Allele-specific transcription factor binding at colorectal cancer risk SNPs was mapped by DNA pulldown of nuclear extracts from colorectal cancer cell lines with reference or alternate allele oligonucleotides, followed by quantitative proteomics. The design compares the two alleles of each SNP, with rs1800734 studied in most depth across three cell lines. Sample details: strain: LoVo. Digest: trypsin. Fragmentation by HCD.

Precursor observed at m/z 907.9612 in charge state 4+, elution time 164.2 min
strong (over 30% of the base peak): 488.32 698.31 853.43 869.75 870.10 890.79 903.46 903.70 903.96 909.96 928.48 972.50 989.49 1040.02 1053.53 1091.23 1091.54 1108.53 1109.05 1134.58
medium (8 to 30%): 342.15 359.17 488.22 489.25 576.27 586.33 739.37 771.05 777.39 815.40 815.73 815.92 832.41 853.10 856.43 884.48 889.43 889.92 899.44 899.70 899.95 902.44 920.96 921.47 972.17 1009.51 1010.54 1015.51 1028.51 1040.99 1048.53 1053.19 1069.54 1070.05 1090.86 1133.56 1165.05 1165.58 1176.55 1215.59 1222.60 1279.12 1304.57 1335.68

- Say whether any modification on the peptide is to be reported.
  Nope.

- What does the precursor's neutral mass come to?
  First m/z − 1.00728, then × 4: 3627.816 Da.

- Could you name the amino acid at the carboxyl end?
  Residue: arginine (R).

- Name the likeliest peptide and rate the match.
  QVMLNEMLLLDIHTHEAGTGQAGERPPSDLISR 99%

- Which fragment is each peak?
  903.70: parent-NH3⁴⁺
903.96: parent-NH3⁴⁺ M+1
1053.53: y29³⁺ M+1
972.50: y27³⁺ M+1
903.46: parent-H2O⁴⁺
1134.58: y31³⁺
890.79: y25³⁺
853.43: y24³⁺ M+1
1108.53: y21²⁺
928.48: y26³⁺
1040.02: y20²⁺
698.31: b6-NH3
488.32: y4
989.49: y19²⁺
815.73: y23³⁺ M+1
856.43: y17²⁺
1053.19: y29³⁺
359.17: b3
972.17: y27³⁺
586.33: y5-NH3
1222.60: y23²⁺
853.10: y24³⁺
342.15: b3-NH3
921.47: y18²⁺ M+1
1009.51: b28³⁺
1335.68: y25²⁺
1279.12: y24²⁺
488.22: MLNE internal
739.37: y21³⁺
815.40: y23³⁺
920.96: y18²⁺
884.48: y8

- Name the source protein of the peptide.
  Integrator complex subunit 8 (INTS8, Q75QN2), residues 609 to 641.